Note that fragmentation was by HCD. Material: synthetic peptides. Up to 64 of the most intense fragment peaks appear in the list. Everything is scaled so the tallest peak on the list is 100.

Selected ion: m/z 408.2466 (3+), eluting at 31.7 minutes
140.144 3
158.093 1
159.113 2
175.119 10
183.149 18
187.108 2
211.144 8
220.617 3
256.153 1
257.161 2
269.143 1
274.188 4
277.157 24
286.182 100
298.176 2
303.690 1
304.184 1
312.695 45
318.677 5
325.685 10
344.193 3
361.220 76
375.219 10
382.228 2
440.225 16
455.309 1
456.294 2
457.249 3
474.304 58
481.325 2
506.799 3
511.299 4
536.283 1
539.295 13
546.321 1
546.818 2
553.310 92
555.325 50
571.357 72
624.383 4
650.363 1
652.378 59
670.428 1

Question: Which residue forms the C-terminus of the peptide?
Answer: It is arginine (R).

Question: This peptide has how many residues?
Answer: The peptide has 11 residues.

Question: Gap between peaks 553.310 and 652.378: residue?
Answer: A gap of 99.068 fits valine (V), residue mass 99.068.

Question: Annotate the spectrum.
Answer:
y1-NH3	158.093
internal SV-CO	159.113
y1	175.119
a2	183.149
internal SV	187.108
b2	211.144
y2-NH3	257.161
y2	274.188
b5^2	277.157
y5^2	286.182
internal PLS	298.176
y3-NH3	344.193
y3	361.220
b7^2	375.219
internal PRAD	440.225
y4-H2O	456.294
y4	474.304
y9^2	506.799
b5-NH3	536.283
internal PRADV	539.295
y10-H2O^2	546.321
y10-NH3^2	546.818
b5	553.310
y10^2	555.325
y5	571.357
a6	624.383
b6	652.378
y6	670.428

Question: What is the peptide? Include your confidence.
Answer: {"LPRADVPLSVR": 0.99}